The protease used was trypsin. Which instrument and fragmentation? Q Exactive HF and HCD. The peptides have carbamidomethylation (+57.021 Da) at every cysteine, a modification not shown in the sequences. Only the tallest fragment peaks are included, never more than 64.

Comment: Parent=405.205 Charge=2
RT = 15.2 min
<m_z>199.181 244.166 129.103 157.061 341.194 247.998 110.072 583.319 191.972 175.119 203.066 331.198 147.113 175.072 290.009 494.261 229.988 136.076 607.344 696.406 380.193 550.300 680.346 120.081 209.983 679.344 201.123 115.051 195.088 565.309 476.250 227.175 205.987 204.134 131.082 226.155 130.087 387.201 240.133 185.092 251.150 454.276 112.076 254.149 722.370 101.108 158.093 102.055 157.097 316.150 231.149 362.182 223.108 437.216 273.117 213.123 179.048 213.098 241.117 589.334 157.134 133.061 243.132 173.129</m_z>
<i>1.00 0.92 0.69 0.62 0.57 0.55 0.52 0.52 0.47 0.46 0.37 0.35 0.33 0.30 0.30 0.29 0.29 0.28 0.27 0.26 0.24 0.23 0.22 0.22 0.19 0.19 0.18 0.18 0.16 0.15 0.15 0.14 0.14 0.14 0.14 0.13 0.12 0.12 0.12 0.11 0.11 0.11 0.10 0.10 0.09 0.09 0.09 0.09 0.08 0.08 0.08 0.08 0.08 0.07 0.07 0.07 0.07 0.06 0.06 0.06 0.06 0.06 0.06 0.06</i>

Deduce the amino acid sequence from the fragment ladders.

A neutral mass of 808.395 Da follows from the precursor at m/z 405.205 with charge 2+.

y ions: C-terminus first, starting mass water plus a proton (19.018):
y1 147.113: +128.095 = K
y2 244.166: +97.053 = P
y3 331.198: +87.032 = S
y4 494.261: +163.063 = Y
y5 607.344: +113.083 = L/I
y6 722.370: +115.026 = D
Subtracting the last y ion from MH+: 87.03 = S

b series | from N-terminus | start H+ (1.007):
b2 203.066: +202.059 = possibly A + M, or D + S (order not shown)
b3 316.150: +113.084 = L/I

The assignment is SDIYSPK, and calculation gives its mass as 808.397 Da. Telling L from I takes more than these masses.

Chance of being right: 99%
Ions assigned: y1 (147.113); y2 (244.166); y3 (331.198); y4 (494.261); y5 (607.344); y6 (722.370); b2 (203.066); b3 (316.150); y1-H2O (129.103); y1-NH3 (130.087); y2-H2O (226.155); y4-H2O (476.250); y5-H2O (589.334); a2 (175.072); immonium K (101.108); immonium Y (136.076)